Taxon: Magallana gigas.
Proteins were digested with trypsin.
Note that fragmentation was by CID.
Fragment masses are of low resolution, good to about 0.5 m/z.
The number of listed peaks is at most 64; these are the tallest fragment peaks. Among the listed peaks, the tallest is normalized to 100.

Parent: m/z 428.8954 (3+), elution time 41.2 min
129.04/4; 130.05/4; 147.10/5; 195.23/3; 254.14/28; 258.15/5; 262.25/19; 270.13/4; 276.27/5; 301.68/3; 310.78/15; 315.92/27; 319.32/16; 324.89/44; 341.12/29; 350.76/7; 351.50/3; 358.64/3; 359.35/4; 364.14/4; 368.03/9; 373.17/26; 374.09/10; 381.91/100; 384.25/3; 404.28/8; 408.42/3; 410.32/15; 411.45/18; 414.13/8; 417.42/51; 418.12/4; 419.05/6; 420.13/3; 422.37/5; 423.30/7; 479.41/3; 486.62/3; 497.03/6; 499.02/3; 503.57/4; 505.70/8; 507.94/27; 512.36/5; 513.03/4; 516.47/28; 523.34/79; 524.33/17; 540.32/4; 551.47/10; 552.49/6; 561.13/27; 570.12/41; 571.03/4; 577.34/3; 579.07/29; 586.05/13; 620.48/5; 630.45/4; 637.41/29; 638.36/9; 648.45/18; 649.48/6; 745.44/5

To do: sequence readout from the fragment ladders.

The precursor is at m/z 428.8954, its charge is 3+, and its neutral mass is 1283.664 Da.

Stepping through the y ions from the C-terminus, beginning from water plus a proton (19.018):
y1 147.10: +128.08 = K/Q
y2 276.27: +129.17 = E
y3 404.28: +128.01 = K/Q
y4 551.47: +147.19 = F
y5 648.45: +96.98 = P
From the end of the y ladder to the whole peptide (MH+): 636.22 = a stretch of undetermined residues

b-ion series, N-terminus onward, starting at 1.007 (a proton):
b2 254.14: +253.13 = a gap (could be P + R, in either order)
b4 408.42: +154.28 = a gap (could be G + P, in either order)
b5 523.34: +114.92 = D
b6 637.41: +114.07 = N

Sequence with mass gaps: [gap 253.13][gap 154.28]DNPF(K/Q)E(K/Q).

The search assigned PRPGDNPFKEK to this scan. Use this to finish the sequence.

The gap of 253.13 is PR, calculated 253.154.
The gap of 154.28 is PG, calculated 154.074.
Total: 1283.662 Da calculated, 1283.664 Da from the precursor.

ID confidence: almost certain
Assigned peaks: y1 (147.10), y2 (276.27), y3 (404.28), y4 (551.47), y5 (648.45), y5++ (324.89), y6++ (381.91), y9++ (516.47), b2 (254.14), b4 (408.42), b5 (523.34), b5++ (262.25), b6 (637.41), b6++ (319.32), b7++ (368.03), b9++ (505.70), b10++ (570.12), y5-H2O (630.45), y5-H2O++ (315.92), b5 isotope (524.33), b6 isotope (638.36), y5 isotope (649.48)